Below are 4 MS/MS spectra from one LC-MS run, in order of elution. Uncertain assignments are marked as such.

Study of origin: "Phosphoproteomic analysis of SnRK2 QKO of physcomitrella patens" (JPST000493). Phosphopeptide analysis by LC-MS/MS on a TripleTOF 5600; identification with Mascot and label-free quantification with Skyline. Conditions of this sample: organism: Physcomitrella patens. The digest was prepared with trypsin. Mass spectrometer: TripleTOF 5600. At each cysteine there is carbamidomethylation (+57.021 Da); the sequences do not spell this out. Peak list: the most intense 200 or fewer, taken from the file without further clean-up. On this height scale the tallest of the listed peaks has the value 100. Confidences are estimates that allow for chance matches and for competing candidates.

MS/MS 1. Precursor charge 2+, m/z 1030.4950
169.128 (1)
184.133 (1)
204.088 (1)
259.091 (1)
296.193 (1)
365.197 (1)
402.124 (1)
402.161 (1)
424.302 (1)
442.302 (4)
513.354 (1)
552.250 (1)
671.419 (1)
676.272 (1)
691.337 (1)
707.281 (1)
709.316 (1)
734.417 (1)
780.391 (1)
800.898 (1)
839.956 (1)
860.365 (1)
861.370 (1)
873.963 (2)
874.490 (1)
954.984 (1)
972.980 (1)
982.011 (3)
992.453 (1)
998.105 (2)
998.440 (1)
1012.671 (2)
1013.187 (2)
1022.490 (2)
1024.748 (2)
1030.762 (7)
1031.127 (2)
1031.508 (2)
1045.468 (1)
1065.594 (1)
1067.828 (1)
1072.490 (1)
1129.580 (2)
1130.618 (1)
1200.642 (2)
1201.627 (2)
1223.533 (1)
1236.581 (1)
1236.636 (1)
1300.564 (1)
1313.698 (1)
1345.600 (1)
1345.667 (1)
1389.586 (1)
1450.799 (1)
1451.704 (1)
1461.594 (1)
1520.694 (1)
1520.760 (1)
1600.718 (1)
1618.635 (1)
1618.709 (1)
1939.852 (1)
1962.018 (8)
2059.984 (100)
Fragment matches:
442.302 → y4
671.419 → y7 +ASA
1129.580 → y12
1200.642 → y13 +A
1313.698 → y14 +L
860.365 → b7
1389.586 → b13
1618.709 → b16 +ASA
873.963 → y18-H3PO4++
1520.694 → b16-H3PO4
2059.984 → prec
861.370 → b7 isotope
Proposed sequence: SQS[+79.9663]LNHLANGESAASAPVVK [possible] or S[+79.9663]QSLNHLANGESAASAPVVK [unlikely]

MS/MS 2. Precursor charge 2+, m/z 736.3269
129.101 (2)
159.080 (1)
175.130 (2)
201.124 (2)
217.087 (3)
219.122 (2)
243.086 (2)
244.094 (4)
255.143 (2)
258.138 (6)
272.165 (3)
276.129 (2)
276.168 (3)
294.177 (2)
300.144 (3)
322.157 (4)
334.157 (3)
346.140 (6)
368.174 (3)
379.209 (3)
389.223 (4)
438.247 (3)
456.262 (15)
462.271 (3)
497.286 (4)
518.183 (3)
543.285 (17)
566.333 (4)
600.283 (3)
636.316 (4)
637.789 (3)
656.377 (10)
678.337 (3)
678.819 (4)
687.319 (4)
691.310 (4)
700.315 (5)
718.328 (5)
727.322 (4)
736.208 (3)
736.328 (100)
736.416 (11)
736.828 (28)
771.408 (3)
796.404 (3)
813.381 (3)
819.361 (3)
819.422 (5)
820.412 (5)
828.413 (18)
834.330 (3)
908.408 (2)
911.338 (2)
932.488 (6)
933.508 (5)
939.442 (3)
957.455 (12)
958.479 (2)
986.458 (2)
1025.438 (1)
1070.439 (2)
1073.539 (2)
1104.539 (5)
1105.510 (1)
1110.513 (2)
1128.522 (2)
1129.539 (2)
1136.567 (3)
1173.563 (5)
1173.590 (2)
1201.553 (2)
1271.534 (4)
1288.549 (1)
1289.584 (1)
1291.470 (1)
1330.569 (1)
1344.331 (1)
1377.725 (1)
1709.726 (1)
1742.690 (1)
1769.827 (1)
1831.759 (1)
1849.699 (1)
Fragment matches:
456.262 → y4
543.285 → y5 +S
656.377 → y6 +L
771.408 → y7 +D
828.413 → y8 +G
957.455 → y9 +E
1104.539 → y10 +F
1271.534 → y11 +S[+79.9663]
201.124 → b2 +LS
255.143 → y2-NH3
438.247 → y4-H2O
939.442 → y9-H2O
1173.563 → y11-H3PO4
911.338 → b8-H2O
727.322 → prec-H2O++
736.328 → prec++
736.828 → prec++ isotope
Proposed sequence: LSS[+79.9663]FEGDLSPSPR [confident]
Error: +0.0 ppm
Share of listed intensity explained: 55%

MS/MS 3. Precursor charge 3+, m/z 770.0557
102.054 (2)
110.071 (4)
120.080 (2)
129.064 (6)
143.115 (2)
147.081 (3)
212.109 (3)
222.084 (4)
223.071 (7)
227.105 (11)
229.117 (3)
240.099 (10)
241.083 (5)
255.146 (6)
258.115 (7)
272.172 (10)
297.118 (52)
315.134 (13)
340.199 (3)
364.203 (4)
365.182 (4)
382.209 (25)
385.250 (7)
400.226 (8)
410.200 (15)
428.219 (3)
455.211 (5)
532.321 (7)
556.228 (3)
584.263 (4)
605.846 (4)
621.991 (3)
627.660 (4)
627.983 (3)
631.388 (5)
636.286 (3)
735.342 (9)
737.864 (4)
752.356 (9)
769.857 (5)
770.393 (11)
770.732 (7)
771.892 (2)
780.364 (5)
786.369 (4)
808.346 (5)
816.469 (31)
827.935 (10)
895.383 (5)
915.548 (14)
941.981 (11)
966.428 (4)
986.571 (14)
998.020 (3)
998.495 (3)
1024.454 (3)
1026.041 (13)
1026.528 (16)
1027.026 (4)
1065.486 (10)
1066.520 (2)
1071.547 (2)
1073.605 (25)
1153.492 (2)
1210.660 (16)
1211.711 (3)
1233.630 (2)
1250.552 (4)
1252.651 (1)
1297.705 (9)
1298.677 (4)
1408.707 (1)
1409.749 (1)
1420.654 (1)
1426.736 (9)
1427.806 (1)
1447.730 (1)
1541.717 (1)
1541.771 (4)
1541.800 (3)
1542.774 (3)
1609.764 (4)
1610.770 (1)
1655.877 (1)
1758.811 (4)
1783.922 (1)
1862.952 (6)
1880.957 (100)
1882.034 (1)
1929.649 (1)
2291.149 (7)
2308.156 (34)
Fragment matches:
272.172 → y2 +PR
385.250 → y3 +L
532.321 → y4 +F
631.388 → y5 +V
816.469 → y7 +GQ
915.548 → y8 +V
986.571 → y9 +A
1073.605 → y10 +S
1210.660 → y11 +H
605.846 → y11++
1297.705 → y12 +S
1426.736 → y13 +E
1541.771 → y14 +D
827.935 → y15++ +I
1783.922 → y16 +E
1880.957 → y17 +P
1026.041 → y19++ +GL
315.134 → b3 +EQG
428.219 → b4 +L
255.146 → y2-NH3
400.226 → y7-NH3++
1408.707 → y13-H2O
1862.952 → y17-H2O
240.099 → b2-H2O
241.083 → b2-NH3
297.118 → b3-H2O
410.200 → b4-H2O
636.286 → b6-H2O
1758.811 → b17-H2O
102.054 → a1
2308.156 → prec
227.105 → PE internal
229.117 → ID internal
110.071 → Imm-H
120.080 → Imm-F
1542.774 → y14 isotope
Proposed sequence: EQGLPEIDESHSAVGQVFLPR [confident]
Error: -1.8 ppm
Share of listed intensity explained: 64%

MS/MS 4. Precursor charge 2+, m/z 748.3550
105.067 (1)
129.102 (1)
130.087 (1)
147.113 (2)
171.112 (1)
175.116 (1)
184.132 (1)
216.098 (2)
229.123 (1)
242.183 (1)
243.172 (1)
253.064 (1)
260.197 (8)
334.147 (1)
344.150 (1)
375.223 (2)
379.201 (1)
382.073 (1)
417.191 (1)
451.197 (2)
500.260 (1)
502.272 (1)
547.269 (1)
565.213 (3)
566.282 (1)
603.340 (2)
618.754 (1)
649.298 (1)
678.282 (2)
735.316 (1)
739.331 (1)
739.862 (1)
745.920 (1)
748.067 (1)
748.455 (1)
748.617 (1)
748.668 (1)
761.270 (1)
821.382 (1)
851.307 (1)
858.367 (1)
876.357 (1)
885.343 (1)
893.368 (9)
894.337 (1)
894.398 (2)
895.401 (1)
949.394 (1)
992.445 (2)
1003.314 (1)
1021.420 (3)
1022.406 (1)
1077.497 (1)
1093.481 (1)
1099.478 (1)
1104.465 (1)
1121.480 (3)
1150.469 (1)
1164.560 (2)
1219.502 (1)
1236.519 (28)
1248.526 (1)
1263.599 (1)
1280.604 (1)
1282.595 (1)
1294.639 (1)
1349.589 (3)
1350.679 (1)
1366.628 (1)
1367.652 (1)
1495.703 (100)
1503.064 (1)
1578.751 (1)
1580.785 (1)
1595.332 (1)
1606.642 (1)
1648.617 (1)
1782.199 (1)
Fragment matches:
147.113 → y1 +K
260.197 → y2 +L
375.223 → y3 +D
603.340 → y5 +VE
1280.604 → y10
216.098 → b2 +SQ
649.298 → b5 +YNR
893.368 → b7 +ED
992.445 → b8 +V
1121.480 → b9 +E
1236.519 → b10 +D
618.754 → b10++
1349.589 → b11 +L
129.102 → y1-H2O
130.087 → y1-NH3
243.172 → y2-NH3
1263.599 → y10-NH3
876.357 → b7-NH3
1104.465 → b9-NH3
1219.502 → b10-NH3
1093.481 → a9
1495.703 → prec
Proposed sequence: SQYNREDVEDLK [confident]
Error: +0.3 ppm
Share of listed intensity explained: 78%